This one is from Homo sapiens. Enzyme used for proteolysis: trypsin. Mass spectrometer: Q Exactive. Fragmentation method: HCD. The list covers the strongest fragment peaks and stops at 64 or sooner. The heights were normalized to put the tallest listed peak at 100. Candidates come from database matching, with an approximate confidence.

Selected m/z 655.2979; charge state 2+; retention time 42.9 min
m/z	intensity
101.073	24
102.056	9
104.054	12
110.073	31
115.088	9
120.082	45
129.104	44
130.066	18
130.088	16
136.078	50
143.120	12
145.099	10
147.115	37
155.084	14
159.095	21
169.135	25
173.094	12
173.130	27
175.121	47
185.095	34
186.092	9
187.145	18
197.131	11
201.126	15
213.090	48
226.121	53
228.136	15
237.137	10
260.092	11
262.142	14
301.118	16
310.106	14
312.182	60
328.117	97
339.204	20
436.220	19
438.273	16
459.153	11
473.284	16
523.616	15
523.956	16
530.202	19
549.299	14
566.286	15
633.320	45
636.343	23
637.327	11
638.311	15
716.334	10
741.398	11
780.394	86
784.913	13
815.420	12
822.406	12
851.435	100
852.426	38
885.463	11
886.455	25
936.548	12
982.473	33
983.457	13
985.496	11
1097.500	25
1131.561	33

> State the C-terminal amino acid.
R, arginine.

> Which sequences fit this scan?
DPDMAFC[+57.0215]ANIR 0.99

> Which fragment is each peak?
M immonium = 104.054; F immonium = 120.082; y1 = 175.121; a2 = 185.095; b2 = 213.090; b3-H2O = 310.106; b3 = 328.117; b4 = 459.153; y4 = 473.284; b5 = 530.202; y5 = 633.320; y6 = 780.394; y7 = 851.435; y8 = 982.473; y9 = 1097.500

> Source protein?
Procollagen-lysine,2-oxoglutarate 5-dioxygenase 1 (PLOD1, Q02809), residues 478 to 488.

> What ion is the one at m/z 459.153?
The signal at m/z 459.153 is annotated b4: the first 4 residues (DPDM), charge 1+.

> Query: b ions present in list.
b2, b3, b4 and b5.